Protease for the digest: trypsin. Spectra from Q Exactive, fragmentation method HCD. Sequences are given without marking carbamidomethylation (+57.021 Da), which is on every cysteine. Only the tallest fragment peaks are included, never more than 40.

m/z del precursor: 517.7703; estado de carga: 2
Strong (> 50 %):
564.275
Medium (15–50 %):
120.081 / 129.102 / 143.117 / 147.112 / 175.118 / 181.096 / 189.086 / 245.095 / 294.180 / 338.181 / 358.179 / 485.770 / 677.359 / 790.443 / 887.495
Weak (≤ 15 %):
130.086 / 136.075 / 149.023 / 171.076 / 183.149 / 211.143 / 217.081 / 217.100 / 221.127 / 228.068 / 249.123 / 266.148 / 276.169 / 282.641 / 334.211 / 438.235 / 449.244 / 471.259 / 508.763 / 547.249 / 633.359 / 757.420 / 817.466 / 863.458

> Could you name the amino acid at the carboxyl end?
Arginine [R].

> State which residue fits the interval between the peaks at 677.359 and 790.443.
The distance between the peaks is 113.084, which fits the residue mass of leucine or isoleucine (L/I), 113.084.

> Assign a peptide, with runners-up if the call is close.
M(ox)PLIPEYR
Conf.: 99%

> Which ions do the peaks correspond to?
[(136.075, "imm(Y)"), (175.118, "y1"), (181.096, "b2-CH4SO"), (183.149, "int(PL-CO)"), (211.143, "int(PL)"), (217.100, "a2"), (245.095, "b2"), (282.641, "y4^2"), (294.180, "b3-CH4SO"), (338.181, "y2"), (358.179, "b3"), (471.259, "b4"), (485.770, "precursor-CH4SO^2"), (508.763, "precursor-H2O^2"), (547.249, "y4-NH3"), (564.275, "y4"), (633.359, "b6-CH4SO"), (677.359, "y5"), (790.443, "y6"), (887.495, "y7")]

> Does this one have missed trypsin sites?
Zero.